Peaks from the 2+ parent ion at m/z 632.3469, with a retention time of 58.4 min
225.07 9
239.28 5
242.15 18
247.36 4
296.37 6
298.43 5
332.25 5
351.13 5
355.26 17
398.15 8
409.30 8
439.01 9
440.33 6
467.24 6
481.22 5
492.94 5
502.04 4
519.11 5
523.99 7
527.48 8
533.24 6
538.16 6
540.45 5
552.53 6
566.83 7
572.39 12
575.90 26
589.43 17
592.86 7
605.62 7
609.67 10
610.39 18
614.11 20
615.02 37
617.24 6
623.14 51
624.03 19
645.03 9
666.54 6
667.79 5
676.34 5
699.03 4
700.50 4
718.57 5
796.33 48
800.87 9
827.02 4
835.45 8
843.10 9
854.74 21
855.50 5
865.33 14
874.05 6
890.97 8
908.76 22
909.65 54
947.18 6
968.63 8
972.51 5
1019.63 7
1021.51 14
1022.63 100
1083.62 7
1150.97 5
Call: IQLLEEELDR[Label:13C(6)]
Probability correct: 99%
Modified residues: a heavy SILAC label on R10
Share of listed intensity explained: 44%
Bonds covered: 7 of 9
Source protein: Tropomyosin alpha-4 chain (Tpm4, Q6IRU2)
Organism: Mus musculus
Observed mass: 1262.679 Da
Order taken from the database: none
Annotation: [(225.07, "b2-NH3+"), (242.15, "b2+"), (355.26, "b3+"), (409.30, "y3+"), (440.33, "a4+"), (575.90, "y9++"), (623.14, "precursor-H2O++"), (796.33, "y6+"), (855.50, "b7+"), (909.65, "y7+"), (968.63, "b8+"), (1022.63, "y8+"), (1083.62, "b9+")]

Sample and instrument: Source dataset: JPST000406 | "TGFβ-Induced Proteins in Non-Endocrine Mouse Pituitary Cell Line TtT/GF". Sample: Mus musculus. Recorded for this sample: strain: TtT/GF; material: cultured cells; silac mix: vehicle (light) and TGFβ (heavy); fraction: fraction 2. The sample was digested using trypsin. Source instrument: LTQ Orbitrap. Fragment masses are of low resolution, good to about 0.5 m/z.